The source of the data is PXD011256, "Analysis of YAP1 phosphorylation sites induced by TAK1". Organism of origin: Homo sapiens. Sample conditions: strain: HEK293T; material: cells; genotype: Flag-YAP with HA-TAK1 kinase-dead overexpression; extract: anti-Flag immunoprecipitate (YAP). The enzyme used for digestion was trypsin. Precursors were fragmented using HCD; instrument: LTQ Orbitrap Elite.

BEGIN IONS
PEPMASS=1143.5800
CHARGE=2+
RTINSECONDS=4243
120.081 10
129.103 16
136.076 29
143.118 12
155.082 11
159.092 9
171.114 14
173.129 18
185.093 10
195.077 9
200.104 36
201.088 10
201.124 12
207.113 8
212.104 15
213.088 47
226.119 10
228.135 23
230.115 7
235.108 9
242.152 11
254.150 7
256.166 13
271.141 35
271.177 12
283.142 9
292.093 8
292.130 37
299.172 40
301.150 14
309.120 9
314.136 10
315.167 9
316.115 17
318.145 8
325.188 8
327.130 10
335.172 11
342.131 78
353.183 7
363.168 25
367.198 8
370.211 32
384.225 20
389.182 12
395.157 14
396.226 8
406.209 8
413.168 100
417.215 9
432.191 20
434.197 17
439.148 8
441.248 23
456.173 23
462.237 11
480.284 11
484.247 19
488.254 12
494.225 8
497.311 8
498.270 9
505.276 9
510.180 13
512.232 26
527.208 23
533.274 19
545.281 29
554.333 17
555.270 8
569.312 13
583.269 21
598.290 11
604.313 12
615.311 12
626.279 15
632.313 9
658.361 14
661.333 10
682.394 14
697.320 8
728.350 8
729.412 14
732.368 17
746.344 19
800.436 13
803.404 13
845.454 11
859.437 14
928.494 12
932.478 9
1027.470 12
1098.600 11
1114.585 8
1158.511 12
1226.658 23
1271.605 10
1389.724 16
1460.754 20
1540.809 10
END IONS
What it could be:
1. SINPDEAVAYGAAVQAAILMGD[Dehydrated]K [85%]
2. other [15%]
Mods: dehydration on D22
Chemical formula: C100H160N26O33S
Calculated mass: 2285.1362 Da
Explained intensity: 17%
Bond coverage: 12 of 22
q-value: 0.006
What each peak is: 301.150 -> y3, 432.191 -> y4, 545.281 -> y5, 658.361 -> y6, 800.436 -> y8, 928.494 -> y9, 1098.600 -> y11, 1226.658 -> y13, 1389.724 -> y14, 1460.754 -> y15, 201.124 -> b2, 315.167 -> b3, 129.103 -> y1-H2O, 226.119 -> y2-H2O, 283.142 -> y3-H2O, 173.129 -> a2, 136.076 -> immonium Y